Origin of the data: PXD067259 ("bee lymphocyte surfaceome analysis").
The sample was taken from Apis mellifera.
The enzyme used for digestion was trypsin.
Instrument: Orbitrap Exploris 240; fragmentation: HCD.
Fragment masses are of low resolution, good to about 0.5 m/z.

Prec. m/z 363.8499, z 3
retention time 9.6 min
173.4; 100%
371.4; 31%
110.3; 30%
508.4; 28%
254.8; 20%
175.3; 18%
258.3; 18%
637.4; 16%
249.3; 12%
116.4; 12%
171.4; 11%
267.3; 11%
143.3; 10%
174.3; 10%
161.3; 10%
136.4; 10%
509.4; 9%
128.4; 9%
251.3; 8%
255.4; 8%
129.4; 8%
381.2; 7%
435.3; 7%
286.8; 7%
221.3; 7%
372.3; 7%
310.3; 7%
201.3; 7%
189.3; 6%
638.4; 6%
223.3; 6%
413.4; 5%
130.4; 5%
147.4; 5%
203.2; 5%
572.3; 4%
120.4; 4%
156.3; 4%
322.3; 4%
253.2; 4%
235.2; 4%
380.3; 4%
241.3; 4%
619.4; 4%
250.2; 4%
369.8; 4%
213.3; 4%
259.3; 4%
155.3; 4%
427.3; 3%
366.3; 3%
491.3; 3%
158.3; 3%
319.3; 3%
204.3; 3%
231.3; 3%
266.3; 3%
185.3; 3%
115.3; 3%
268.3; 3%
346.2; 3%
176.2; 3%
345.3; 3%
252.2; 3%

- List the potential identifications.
  1. SLSTEHLM[Oxidation]R	90%

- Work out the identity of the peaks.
  Imm-H (110.3); a2 (173.4); y1 (175.3); b2 (201.3); y3 (435.3); y4 (572.3)

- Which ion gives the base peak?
  At m/z 173.4 the ion is a2, which denotes the first 2 residues (SL), charge 1+, minus CO.